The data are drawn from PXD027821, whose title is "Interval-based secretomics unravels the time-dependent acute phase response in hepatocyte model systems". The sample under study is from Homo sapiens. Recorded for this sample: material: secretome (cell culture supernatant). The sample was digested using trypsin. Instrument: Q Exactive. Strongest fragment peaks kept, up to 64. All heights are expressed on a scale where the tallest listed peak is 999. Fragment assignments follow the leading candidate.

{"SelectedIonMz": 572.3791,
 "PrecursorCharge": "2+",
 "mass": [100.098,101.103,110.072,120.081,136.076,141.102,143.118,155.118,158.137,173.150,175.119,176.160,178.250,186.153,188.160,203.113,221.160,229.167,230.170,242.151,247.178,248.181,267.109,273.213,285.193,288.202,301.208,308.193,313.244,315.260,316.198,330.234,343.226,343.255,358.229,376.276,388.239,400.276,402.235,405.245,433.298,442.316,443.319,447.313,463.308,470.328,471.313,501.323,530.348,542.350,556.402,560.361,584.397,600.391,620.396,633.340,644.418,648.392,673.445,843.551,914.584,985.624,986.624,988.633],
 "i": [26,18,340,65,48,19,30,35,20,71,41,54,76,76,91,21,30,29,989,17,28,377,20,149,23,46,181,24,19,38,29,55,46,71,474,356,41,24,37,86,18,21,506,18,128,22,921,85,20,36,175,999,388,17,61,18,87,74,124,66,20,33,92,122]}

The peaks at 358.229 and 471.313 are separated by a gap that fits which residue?
Observed 113.084, residue mass 113.084, matched to leucine or isoleucine (L/I).

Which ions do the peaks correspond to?
- 230.170: tag ion
- 273.213: a1+
- 301.208: b1+
- 330.234: a2+
- 358.229: b2+
- 376.276: y1+
- 443.319: a3+
- 463.308: y2+
- 471.313: b3+
- 542.350: y3-H2O+
- 556.402: a4+
- 560.361: y3+
- 584.397: b4+
- 673.445: y4+
- 843.551: y6+

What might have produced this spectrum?
[TMT6plex]-AGLIPSK[TMT6plex]
Estimated probability: 0.99